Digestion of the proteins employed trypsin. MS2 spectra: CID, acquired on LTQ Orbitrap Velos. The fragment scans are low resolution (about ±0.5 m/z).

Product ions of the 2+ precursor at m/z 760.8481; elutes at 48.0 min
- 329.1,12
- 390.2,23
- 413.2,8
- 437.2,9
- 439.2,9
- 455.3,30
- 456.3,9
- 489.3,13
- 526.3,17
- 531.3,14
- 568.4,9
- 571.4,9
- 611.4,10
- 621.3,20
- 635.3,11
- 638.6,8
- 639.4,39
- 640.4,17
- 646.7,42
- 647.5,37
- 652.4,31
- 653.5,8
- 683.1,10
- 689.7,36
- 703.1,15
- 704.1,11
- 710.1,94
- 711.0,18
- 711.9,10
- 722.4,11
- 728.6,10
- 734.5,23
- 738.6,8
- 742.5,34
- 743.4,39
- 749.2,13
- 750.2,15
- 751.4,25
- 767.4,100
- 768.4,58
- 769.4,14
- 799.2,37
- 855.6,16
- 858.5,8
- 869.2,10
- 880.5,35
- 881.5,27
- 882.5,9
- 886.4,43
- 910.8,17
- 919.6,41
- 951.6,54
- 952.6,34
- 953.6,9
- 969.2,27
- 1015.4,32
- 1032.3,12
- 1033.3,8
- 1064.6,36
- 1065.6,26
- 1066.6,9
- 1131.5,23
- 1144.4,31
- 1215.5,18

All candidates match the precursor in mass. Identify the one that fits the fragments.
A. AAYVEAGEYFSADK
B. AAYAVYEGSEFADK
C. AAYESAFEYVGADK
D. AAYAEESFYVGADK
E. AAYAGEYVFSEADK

(D)
In terms of matched b and y ions, the counts are 2 for A, 6 for B, 8 for C, 14 for D and 3 for E.

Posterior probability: 0.99
Labelled peaks:
390.2: y4+
489.3: y5+
652.4: y6+
799.2: y7+
886.4: y8+
1015.4: y9+
1144.4: y10+
1215.5: y11+
689.7: y12++
635.3: b6+
722.4: b7+
869.2: b8+
1032.3: b9+
1131.5: b10+
653.5: y6+ 13C
1033.3: b9+ 13C